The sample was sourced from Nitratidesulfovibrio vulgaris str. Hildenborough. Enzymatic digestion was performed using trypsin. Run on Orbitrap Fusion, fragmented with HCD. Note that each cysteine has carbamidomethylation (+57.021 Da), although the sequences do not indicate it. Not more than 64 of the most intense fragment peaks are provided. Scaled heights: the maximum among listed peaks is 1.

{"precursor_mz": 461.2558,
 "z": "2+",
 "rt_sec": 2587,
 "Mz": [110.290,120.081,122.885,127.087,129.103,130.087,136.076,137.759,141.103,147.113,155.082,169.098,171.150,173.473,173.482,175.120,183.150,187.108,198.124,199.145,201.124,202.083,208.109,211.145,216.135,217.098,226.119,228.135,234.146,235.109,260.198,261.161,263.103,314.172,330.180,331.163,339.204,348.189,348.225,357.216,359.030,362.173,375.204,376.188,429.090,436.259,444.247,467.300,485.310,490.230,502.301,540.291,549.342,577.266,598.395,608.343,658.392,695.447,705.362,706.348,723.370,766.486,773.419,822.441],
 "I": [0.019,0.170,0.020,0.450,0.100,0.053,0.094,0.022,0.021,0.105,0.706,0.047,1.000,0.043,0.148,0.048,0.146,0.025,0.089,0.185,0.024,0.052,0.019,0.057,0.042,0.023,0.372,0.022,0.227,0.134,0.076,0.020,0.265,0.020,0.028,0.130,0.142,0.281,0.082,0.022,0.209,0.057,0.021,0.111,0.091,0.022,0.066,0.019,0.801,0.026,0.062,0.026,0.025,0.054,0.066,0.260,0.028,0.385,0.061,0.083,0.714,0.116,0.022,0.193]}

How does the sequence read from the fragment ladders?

Taking the precursor at m/z 461.2558 with its charge of 2+, we get a neutral mass of 920.497 Da.

y series, read from the C-terminus, starting from water plus a proton (19.018):
y1 147.113: +128.095 = K
y2 234.146: +87.033 = S
y3 348.189: +114.043 = N
y5 608.343: +260.154 = maybe F + L/I; order not shown
y6 723.370: +115.027 = D
y7 822.441: +99.071 = V
Between the last y ion and the whole peptide (MH+): 99.06 = V

b-ion series, N-terminus onward, starting at 1.007 (a proton):
b2 199.145: +198.138 = possibly V + V
b3 314.172: +115.027 = D

Combined: VVD[260.154 Da]NSK. These steps give only the mass of each gap.

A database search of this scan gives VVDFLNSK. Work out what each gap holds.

The gap of 260.154 is FL, calculated 260.152.
Total: 920.497 Da calculated, 920.497 Da from the precursor.

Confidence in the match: 99%
Assignments: 120.081 [Imm-F], 129.103 [y1-H2O], 130.087 [y1-NH3], 147.113 [y1], 171.150 [a2], 199.145 [b2], 216.135 [y2-H2O], 234.146 [y2], 314.172 [b3], 330.180 [y3-H2O], 331.163 [y3-NH3], 348.189 [y3], 362.173 [VDF internal], 375.204 [FLN internal], 376.188 [DFL internal], 444.247 [y4-NH3], 490.230 [DFLN internal], 608.343 [y5], 705.362 [y6-H2O], 706.348 [y6-NH3], 723.370 [y6], 822.441 [y7]
Probably co-isolated: GPAPLPQLK (2+, m/z 460.78): 155.082 [b2], 226.119 [b3], 260.198 [y2], 436.259 [b5], 485.310 [y4], 598.395 [y5], 695.447 [y6], 766.486 [y7]